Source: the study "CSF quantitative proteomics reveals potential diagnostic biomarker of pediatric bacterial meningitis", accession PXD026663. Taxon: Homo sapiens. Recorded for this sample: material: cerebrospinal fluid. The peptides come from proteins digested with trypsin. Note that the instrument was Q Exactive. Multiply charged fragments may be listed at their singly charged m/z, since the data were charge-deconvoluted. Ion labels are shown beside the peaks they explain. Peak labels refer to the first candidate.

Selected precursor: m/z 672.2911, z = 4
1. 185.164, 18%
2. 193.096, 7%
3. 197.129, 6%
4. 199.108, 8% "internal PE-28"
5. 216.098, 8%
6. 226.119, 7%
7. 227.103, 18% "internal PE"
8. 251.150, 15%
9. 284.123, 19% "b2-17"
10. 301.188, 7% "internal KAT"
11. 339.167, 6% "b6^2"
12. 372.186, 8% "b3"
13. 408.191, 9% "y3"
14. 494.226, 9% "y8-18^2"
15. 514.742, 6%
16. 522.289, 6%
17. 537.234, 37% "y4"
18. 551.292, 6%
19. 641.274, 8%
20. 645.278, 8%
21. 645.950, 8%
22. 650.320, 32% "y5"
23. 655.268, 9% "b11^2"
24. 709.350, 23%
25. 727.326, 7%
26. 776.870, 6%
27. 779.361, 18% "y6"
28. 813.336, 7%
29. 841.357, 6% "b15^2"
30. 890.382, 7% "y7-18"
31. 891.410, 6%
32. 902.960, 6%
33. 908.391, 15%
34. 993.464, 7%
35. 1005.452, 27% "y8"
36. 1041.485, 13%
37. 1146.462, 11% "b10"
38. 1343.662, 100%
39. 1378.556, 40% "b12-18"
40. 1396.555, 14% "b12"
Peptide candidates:
- (+57.02)-DKATFGC(+57.02)HDGYSLDGPEEIEC(+57.02)TK (confidence 0.50)
- DK(+57.02)ATFGC(+57.02)HDGYSLDGPEEIEC(+57.02)TK (confidence 0.10)
- DKATFGC(+57.02)H(+57.02)DGYSLDGPEEIEC(+57.02)TK (confidence 0.05)
The site of the modification is ambiguous.
Measured neutral mass: 2685.135 Da